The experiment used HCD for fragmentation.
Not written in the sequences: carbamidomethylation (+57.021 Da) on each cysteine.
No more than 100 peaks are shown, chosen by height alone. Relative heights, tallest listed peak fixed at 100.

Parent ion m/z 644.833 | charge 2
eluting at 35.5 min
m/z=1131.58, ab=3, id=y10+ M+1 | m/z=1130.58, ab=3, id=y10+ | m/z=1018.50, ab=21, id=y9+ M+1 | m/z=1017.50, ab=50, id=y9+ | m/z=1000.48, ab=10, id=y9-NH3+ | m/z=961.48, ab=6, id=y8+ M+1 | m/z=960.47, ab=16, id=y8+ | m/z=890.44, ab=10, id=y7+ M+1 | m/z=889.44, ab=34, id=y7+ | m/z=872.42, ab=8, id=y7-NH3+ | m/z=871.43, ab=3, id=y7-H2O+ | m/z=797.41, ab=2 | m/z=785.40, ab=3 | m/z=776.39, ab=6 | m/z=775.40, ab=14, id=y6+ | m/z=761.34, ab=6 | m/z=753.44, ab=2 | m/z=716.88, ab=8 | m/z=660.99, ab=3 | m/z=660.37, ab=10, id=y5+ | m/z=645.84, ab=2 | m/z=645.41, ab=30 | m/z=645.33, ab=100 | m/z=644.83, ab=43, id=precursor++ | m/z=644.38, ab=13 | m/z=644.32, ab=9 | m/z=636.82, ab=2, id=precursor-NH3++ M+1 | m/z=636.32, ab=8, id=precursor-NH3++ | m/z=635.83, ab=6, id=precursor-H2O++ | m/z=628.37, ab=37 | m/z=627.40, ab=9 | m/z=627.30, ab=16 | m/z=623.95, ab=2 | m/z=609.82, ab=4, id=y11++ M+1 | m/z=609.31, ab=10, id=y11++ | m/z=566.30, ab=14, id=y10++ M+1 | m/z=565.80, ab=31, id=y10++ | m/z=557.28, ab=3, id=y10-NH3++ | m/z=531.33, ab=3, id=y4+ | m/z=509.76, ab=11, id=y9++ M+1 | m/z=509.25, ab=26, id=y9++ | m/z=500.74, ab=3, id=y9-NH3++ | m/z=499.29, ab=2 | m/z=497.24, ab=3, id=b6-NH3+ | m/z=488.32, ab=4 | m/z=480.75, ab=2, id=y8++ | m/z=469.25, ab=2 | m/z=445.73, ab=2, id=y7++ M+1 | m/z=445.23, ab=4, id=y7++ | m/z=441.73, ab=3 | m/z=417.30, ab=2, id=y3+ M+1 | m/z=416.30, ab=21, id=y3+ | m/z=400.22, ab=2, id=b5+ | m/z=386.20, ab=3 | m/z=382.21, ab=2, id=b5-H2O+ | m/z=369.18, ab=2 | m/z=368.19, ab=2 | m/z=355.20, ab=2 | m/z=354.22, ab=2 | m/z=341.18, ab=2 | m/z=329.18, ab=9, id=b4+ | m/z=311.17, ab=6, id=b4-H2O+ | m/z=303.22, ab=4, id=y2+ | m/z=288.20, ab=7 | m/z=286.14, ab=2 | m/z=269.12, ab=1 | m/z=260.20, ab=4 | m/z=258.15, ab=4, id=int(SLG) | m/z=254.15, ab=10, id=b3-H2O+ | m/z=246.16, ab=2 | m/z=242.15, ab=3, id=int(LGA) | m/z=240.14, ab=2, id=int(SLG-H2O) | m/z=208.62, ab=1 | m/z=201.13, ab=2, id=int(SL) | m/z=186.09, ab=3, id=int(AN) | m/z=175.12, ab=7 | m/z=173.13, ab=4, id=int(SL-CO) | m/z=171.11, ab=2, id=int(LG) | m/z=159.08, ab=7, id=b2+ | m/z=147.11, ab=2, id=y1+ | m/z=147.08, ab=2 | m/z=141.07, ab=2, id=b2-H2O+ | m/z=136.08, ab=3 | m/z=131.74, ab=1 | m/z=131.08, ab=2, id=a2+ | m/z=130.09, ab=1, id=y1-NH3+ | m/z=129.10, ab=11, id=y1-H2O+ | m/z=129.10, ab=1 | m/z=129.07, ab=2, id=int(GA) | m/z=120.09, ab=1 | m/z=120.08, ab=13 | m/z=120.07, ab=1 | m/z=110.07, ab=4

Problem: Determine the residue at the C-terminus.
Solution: K, that is, lysine.

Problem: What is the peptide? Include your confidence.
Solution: ASLGANDEDIRK, probability 99%

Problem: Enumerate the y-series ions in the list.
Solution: y1, y2, y3, y4, y5, y6, y7, y8, y9, y10 and y11.

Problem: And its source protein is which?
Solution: Armadillo repeat-containing protein 8 (ARMC8, Q8IUR7), residues 366 to 377.

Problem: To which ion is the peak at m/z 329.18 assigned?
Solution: That peak, m/z 329.18, is b4+: the first 4 residues (ASLG), charge 1+.

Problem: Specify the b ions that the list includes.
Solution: b2, b4 and b5.